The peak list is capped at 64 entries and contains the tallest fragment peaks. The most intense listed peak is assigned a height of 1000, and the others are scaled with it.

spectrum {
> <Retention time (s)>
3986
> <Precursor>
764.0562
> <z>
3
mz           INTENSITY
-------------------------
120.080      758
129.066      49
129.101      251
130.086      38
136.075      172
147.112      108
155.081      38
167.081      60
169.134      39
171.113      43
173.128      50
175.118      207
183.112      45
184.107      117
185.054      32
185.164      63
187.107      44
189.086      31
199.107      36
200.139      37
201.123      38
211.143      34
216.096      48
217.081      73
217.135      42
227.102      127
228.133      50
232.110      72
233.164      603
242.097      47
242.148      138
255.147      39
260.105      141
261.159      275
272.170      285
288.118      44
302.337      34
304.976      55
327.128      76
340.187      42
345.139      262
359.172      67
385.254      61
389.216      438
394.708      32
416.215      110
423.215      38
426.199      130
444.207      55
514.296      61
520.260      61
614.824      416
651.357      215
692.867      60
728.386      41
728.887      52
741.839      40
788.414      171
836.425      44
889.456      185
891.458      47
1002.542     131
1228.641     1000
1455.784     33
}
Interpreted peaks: 1228.641 y10+, 120.080 imm F, 233.164 a2+, 389.216 b3+, 614.824 y10++, 272.170 y2+, 261.159 b2+, 345.139 int. SEAG, 651.357 y5+, 175.118 y1+, 889.456 y7+, 788.414 y6+, 260.105 int. QM, 242.148 int. LQ, 1002.542 y8+, 227.102 int. PE, 217.081 int. SE, 232.110 int. QM-CO, 359.172 int. QMV, 514.296 y4+, 520.260 b4+, 385.254 y3+, 692.867 y12++, 728.887 y13++ isotope, 228.133 int. AGV, 129.066 int. AG, 836.425 y15++, 288.118 int. SEA, 187.107 int. VS, 340.187 int. PEL, 728.386 y13++, 255.147 y2-NH3+, 199.107 int. PE-CO, 211.143 int. IP, 394.708 y6++, 189.086 int. SE-CO
Top candidate: FLQMVSEAGVPELTHHEIPR
Confidence in the match: 99%
Alternative assignments: none
Modified residues: none; Chemical formula: C102H160N28O30S; Theoretical neutral mass: 2289.1576 Da; Precursor error: -4.7 ppm; Explained intensity: 77%; Bond coverage: 15 of 19; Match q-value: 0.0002; Taxon: Mus musculus; Residues whose order the peaks leave open: F1-L2, S6-E7, G9-V10, P11-E12

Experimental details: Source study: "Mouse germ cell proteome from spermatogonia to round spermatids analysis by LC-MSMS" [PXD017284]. The sample was obtained from Mus musculus. Proteomic profiling of mouse male germ cells isolated at nine sub-stages of spermatogenesis, from spermatogonia through meiosis to round spermatids. Each sample's peptides were split into five high-pH fractions and each fraction was analysed three times. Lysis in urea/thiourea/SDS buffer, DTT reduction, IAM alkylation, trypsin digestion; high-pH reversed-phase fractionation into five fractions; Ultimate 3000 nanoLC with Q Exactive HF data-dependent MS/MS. The sample: material: male germ cells; fraction: fraction 3. Enzymatic digestion was performed using trypsin. Instrument and fragmentation method: Q Exactive HF, HCD.